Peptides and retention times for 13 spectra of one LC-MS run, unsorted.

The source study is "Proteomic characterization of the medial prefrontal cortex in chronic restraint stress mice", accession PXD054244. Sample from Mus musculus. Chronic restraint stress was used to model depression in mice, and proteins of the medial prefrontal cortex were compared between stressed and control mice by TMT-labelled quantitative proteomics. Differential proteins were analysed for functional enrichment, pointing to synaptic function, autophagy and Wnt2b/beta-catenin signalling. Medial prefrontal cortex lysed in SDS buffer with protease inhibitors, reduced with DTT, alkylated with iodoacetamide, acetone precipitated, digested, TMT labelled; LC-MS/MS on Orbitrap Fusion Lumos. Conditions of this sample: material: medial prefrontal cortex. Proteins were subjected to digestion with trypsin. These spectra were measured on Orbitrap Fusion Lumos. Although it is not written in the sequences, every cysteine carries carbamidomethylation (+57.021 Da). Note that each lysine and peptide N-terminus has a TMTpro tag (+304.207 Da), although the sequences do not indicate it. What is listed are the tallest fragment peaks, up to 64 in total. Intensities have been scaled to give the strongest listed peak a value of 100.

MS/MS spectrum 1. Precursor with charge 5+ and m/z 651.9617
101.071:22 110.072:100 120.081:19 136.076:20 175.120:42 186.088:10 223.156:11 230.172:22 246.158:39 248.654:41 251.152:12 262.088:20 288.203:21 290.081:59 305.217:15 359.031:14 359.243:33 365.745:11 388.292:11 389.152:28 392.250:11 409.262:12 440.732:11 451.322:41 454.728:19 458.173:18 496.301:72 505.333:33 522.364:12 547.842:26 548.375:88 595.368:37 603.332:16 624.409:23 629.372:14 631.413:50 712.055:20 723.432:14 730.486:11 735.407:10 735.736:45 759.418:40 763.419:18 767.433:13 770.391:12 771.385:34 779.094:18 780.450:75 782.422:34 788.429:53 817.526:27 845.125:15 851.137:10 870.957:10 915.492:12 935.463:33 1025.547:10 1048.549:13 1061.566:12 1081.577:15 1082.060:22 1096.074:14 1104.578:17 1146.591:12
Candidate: DKLEYFEERPFAAASIGQVHLAR (0.99)
Assignments: [(101.07, "immonium Q"), (110.07, "immonium H"), (120.08, "immonium F"), (136.08, "immonium Y"), (175.12, "y1"), (186.09, "internal GQ"), (223.16, "internal HL-CO"), (246.16, "y2"), (248.65, "y4^2"), (251.15, "internal HL"), (305.22, "intact tag"), (359.24, "y3"), (392.25, "a1"), (496.30, "y4"), (547.84, "b4^2"), (595.37, "y5"), (629.37, "b5^2"), (712.06, "b12^3"), (723.43, "y6"), (735.74, "b13^3"), (759.42, "b14^3"), (763.42, "y7-NH3"), (767.43, "b7^2"), (780.45, "y7"), (788.43, "b15^3"), (845.13, "b17^3"), (1081.58, "y19^2")]
Elution time: 44.1 minutes

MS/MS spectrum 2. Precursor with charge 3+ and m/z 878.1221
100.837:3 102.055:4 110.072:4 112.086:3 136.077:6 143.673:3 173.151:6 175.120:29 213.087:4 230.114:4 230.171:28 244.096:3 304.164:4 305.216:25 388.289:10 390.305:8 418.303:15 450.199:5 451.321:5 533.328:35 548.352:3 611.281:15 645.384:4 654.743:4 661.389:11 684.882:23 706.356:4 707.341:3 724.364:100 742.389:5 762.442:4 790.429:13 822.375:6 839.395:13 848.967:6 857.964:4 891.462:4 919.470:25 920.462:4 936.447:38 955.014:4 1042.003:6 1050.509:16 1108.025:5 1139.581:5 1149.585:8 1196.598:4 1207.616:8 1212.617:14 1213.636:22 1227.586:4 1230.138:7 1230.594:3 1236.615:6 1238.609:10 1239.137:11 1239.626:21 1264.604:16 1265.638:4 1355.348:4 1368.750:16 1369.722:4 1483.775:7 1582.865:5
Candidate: LDQEEMVDKPDIGSYER (0.99)
Assignments: [(102.06, "immonium E"), (112.09, "immonium R-NH3"), (136.08, "immonium Y"), (175.12, "y1"), (213.09, "internal PD"), (244.10, "internal DQ"), (304.16, "y2"), (305.22, "intact tag"), (390.31, "a1"), (418.30, "b1"), (450.20, "y3-NH3"), (533.33, "b2"), (611.28, "y5"), (661.39, "b3"), (684.88, "y9^2"), (706.36, "y6-H2O"), (707.34, "y6-NH3"), (724.36, "y6"), (742.39, "y10^2"), (790.43, "b4"), (822.38, "y7-NH3"), (839.40, "y7"), (848.97, "b9^2"), (919.47, "b5"), (936.45, "y8"), (955.01, "b11^2"), (1042.00, "y15-NH3^2"), (1050.51, "b6"), (1108.03, "y16^2"), (1149.59, "b7"), (1236.62, "a8"), (1264.60, "b8"), (1368.75, "y9"), (1483.78, "y10"), (1582.87, "y11")]
Elution time: 37.9 minutes

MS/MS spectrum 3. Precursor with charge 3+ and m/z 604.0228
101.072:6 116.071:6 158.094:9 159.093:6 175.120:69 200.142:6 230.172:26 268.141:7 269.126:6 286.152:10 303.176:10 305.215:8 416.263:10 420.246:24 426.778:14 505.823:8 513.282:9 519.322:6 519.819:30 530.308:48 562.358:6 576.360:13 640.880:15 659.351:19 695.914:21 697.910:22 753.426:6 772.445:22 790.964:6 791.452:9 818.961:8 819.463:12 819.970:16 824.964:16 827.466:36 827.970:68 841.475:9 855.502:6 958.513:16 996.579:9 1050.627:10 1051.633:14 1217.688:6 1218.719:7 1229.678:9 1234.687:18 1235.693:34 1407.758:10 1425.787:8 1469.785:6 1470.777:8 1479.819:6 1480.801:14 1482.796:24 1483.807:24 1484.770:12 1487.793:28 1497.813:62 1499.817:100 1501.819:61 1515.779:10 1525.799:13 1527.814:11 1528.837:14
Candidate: DKWIENLQR (0.99)
Assignments: [(101.07, "immonium Q"), (158.09, "y1-NH3"), (159.09, "immonium W"), (175.12, "y1"), (286.15, "y2-NH3"), (303.18, "y2"), (305.22, "intact tag"), (416.26, "y3"), (420.25, "b1"), (426.78, "b2^2"), (513.28, "y4-NH3"), (519.82, "b3^2"), (530.31, "y4"), (576.36, "b4^2"), (640.88, "b5^2"), (659.35, "y5"), (695.91, "y8^2"), (697.91, "b6^2"), (772.45, "y6"), (958.51, "y7")]
Elution time: 36.7 minutes

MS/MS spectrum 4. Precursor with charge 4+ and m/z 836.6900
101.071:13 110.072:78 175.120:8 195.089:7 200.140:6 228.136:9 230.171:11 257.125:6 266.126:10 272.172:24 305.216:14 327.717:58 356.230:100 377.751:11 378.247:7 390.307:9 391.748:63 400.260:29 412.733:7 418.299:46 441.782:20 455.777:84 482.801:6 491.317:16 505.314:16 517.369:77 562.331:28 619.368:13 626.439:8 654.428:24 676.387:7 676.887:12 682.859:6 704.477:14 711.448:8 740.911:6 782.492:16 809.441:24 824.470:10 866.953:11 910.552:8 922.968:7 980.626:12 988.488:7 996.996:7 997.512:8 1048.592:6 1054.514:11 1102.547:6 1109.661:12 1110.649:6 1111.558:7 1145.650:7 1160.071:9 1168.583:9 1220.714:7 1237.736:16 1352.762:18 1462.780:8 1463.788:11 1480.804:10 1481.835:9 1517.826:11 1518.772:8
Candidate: LVHGAQVNLDMEDHQDQEYIKPR (0.99)
Assignments: [(101.07, "immonium Q"), (110.07, "immonium H"), (175.12, "y1"), (195.09, "internal HG"), (200.14, "internal QV-CO"), (228.14, "internal QV"), (257.13, "internal GAQ"), (266.13, "internal HQ"), (272.17, "y2"), (305.22, "intact tag"), (327.72, "b3^2"), (356.23, "b4^2"), (390.31, "a1"), (391.75, "b5^2"), (418.30, "b1"), (455.78, "b6^2"), (505.31, "b7^2"), (517.37, "b2"), (562.33, "b8^2"), (619.37, "y7^2"), (626.44, "a3"), (654.43, "b3"), (676.39, "b10^2"), (676.89, "y8^2"), (704.48, "y3"), (711.45, "b4"), (740.91, "y9^2"), (782.49, "b5"), (809.44, "y10^2"), (866.95, "y11^2"), (910.55, "b6"), (922.97, "y12-NH3^2"), (980.63, "y5"), (988.49, "y13-NH3^2"), (997.00, "y13^2"), (1054.51, "y14^2"), (1102.55, "y15-NH3^2"), (1109.66, "y6"), (1220.71, "y7-NH3"), (1237.74, "y7"), (1352.76, "y8"), (1463.79, "y9-NH3"), (1480.80, "y9")]
Elution time: 33.4 minutes

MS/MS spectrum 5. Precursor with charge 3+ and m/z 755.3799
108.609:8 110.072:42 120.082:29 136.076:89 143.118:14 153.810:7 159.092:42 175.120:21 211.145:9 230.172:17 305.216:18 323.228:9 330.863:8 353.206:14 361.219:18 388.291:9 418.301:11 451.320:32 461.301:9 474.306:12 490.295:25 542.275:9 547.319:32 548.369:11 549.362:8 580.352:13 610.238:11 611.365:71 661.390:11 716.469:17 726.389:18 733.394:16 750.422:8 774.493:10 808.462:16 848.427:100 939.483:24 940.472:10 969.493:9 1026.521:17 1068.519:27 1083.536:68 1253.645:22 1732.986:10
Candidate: GQGWDYGIGGGWDHISVR (0.99)
Assignments: [(110.07, "immonium H"), (136.08, "immonium Y"), (159.09, "immonium W"), (175.12, "y1"), (305.22, "intact tag"), (361.22, "y3"), (474.31, "y4"), (490.30, "b2"), (542.28, "y10^2"), (547.32, "b3"), (611.37, "y5"), (726.39, "y6"), (733.39, "b4"), (848.43, "b5"), (969.49, "y8"), (1026.52, "y9"), (1068.52, "b7"), (1083.54, "y10"), (1253.65, "y12")]
Elution time: 45.0 minutes

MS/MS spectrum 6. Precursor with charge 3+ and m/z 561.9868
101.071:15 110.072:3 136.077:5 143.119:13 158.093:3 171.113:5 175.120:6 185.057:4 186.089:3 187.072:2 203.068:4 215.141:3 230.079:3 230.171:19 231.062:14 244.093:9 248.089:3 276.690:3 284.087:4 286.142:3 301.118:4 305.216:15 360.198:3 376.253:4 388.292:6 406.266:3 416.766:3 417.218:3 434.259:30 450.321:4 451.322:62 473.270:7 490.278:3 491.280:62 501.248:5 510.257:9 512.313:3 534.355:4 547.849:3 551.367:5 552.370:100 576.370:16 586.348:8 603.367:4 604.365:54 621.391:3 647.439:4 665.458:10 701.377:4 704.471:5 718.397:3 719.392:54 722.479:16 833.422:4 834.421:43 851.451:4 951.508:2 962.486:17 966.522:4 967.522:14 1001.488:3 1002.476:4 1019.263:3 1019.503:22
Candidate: EGLDDQGLTK (0.99)
Assignments: [(101.07, "immonium Q"), (143.12, "internal GL-CO"), (158.09, "internal QG-CO"), (171.11, "internal GL"), (186.09, "internal QG"), (203.07, "internal DD-CO"), (215.14, "internal LT"), (231.06, "internal DD"), (244.09, "internal DQ"), (276.69, "y2^2"), (286.14, "internal GLD"), (301.12, "internal DQG"), (305.22, "intact tag"), (406.27, "a1"), (416.77, "y5-H2O^2"), (434.26, "b1"), (451.32, "y1"), (473.27, "b2-H2O"), (491.28, "b2"), (534.36, "y2-H2O"), (552.37, "y2"), (576.37, "a3"), (586.35, "b3-H2O"), (604.37, "b3"), (647.44, "y3-H2O"), (665.46, "y3"), (701.38, "b4-H2O"), (704.47, "y4-H2O"), (719.39, "b4"), (722.48, "y4"), (834.42, "b5"), (962.49, "b6"), (1001.49, "b7-H2O"), (1002.48, "b7-NH3"), (1019.50, "b7")]
Elution time: 32.3 minutes

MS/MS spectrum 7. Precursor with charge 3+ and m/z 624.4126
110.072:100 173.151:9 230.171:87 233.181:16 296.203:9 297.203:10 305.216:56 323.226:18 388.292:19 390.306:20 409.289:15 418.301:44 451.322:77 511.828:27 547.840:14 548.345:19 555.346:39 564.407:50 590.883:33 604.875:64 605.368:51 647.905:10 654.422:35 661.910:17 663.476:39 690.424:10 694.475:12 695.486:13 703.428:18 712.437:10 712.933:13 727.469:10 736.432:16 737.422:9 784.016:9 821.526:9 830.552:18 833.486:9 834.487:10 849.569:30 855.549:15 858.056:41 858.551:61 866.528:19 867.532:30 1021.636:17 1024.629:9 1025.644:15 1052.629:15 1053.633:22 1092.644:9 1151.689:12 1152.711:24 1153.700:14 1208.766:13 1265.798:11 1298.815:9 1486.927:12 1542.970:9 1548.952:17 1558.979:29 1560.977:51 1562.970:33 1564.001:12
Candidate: LKGDSVVLK (0.99)
Assignments: [(305.22, "intact tag"), (390.31, "a1"), (418.30, "b1"), (451.32, "y1"), (511.83, "b4^2"), (555.35, "b5^2"), (564.41, "y2"), (604.88, "b6^2"), (654.42, "b7^2"), (663.48, "y3"), (727.47, "y8^2"), (849.57, "y5"), (1021.64, "y7"), (1092.64, "b5-NH3"), (1208.77, "b6")]
Elution time: 33.9 minutes

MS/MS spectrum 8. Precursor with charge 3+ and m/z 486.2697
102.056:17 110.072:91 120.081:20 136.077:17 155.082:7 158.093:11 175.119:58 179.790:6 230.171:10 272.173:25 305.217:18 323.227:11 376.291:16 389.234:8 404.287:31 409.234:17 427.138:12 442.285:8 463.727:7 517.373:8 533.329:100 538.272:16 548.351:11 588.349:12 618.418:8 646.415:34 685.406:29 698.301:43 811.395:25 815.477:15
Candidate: VEILCEHPR (0.99)
Assignments: [(102.06, "immonium E"), (110.07, "immonium H"), (158.09, "y1-NH3"), (175.12, "y1"), (272.17, "y2"), (305.22, "intact tag"), (376.29, "a1"), (404.29, "b1"), (409.23, "y3"), (533.33, "b2"), (538.27, "y4"), (618.42, "a3"), (646.42, "b3"), (698.30, "y5"), (811.40, "y6")]
Elution time: 30.2 minutes

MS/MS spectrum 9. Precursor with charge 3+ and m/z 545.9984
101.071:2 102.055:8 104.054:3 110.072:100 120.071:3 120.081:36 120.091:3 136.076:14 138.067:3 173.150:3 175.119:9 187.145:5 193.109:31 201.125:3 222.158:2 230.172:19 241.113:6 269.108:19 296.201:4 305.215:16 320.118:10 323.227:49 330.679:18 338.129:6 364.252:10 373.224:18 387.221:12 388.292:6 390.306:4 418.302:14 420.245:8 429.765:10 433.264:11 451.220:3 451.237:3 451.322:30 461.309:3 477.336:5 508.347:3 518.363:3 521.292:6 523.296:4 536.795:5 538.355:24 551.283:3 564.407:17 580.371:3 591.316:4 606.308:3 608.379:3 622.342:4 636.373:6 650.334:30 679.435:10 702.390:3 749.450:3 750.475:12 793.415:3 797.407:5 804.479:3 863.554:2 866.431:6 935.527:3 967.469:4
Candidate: HMSLLADLK (0.99)
Assignments: [(104.05, "immonium M"), (110.07, "immonium H"), (305.22, "intact tag"), (330.68, "b3^2"), (387.22, "b4^2"), (451.32, "y1"), (536.80, "b7^2"), (564.41, "y2"), (679.44, "y3"), (750.48, "y4"), (863.55, "y5")]
Elution time: 34.5 minutes

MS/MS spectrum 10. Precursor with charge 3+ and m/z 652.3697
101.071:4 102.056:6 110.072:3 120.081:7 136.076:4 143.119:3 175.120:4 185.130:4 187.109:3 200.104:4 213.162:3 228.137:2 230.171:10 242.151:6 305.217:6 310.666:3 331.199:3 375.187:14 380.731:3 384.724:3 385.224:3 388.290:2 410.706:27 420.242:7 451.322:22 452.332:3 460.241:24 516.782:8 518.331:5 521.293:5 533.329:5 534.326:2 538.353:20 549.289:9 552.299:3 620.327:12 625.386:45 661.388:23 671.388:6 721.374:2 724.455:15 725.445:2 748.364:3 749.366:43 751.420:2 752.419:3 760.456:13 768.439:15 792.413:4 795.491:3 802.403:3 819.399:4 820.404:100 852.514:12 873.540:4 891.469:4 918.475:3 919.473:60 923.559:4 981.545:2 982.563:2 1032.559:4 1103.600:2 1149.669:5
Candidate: EDAEAVLAGAVSSK (0.98)
Assignments: [(102.06, "immonium E"), (185.13, "internal LA"), (187.11, "internal VS"), (200.10, "internal AGA"), (213.16, "internal VL"), (228.14, "internal GAV"), (242.15, "internal LAG"), (305.22, "intact tag"), (451.32, "y1"), (521.29, "a2"), (538.35, "y2"), (549.29, "b2"), (620.33, "b3"), (625.39, "y3"), (721.37, "a4"), (724.46, "y4"), (749.37, "b4"), (752.42, "y13-H2O^2"), (792.41, "a5"), (795.49, "y5"), (820.40, "b5"), (852.51, "y6"), (919.47, "b6"), (923.56, "y7"), (1032.56, "b7"), (1103.60, "b8")]
Likely also present: DIQVIVNVPPTVQAR, 3+, precursor 651.72. Ions: y1 175.12, b2 533.33, b3 661.39, y6 671.39, b4 760.46, y7 768.44, b5 873.54, y9 981.55
Elution time: 45.1 minutes

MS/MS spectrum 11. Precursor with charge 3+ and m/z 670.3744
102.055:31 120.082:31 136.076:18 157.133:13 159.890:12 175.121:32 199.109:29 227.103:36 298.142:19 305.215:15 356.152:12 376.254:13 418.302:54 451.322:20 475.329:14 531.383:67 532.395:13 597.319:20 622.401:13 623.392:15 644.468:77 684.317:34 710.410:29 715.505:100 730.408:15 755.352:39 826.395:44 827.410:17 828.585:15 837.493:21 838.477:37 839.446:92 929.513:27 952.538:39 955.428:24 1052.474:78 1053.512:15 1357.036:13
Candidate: LLIALEPEAASVYCR (0.99)
Assignments: [(102.06, "immonium E"), (136.08, "immonium Y"), (175.12, "y1"), (199.11, "internal EP-CO"), (227.10, "internal EP"), (298.14, "internal PEA"), (305.22, "intact tag"), (418.30, "b1"), (531.38, "b2"), (644.47, "b3"), (684.32, "y5"), (715.51, "b4"), (755.35, "y6"), (826.40, "y7"), (828.59, "b5"), (955.43, "y8"), (1052.47, "y9")]
Elution time: 55.5 minutes

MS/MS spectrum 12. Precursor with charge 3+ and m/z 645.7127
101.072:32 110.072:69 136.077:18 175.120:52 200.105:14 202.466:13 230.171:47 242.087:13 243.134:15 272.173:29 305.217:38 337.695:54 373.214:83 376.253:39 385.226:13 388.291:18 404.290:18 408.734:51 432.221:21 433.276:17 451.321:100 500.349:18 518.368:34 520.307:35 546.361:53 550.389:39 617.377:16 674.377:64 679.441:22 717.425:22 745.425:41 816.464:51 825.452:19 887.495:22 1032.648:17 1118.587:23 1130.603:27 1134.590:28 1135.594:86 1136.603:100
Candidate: ASGPGAAAQIQEVK (0.99)
Assignments: [(101.07, "immonium Q"), (200.11, "internal GAA"), (305.22, "intact tag"), (376.25, "b1"), (451.32, "y1"), (520.31, "b3"), (550.39, "y2"), (674.38, "b5"), (679.44, "y3"), (717.43, "a6"), (745.43, "b6"), (816.46, "b7"), (887.50, "b8")]
Elution time: 31.1 minutes

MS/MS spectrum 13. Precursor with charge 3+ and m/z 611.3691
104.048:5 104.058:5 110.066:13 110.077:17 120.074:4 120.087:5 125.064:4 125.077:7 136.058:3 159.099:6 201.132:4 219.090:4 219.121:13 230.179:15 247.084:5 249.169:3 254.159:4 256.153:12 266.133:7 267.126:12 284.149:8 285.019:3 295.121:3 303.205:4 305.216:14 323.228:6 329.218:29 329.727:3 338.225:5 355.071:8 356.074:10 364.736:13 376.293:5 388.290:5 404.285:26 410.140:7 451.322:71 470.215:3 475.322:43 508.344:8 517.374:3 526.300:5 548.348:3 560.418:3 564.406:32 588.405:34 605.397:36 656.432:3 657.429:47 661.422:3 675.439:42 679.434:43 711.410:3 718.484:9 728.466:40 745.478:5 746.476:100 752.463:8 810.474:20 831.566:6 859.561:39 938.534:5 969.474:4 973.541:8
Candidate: VAISAIYMDLK (0.99)
Assignments: [(305.22, "intact tag"), (376.29, "a1"), (404.29, "b1"), (410.14, "internal YMD"), (451.32, "y1"), (475.32, "b2"), (564.41, "y2"), (588.41, "b3"), (657.43, "b4-H2O"), (661.42, "y3-H2O"), (675.44, "b4"), (679.43, "y3"), (718.48, "a5"), (728.47, "b5-H2O"), (746.48, "b5"), (810.47, "y4"), (831.57, "a6"), (859.56, "b6"), (973.54, "y5")]
Elution time: 54.8 minutes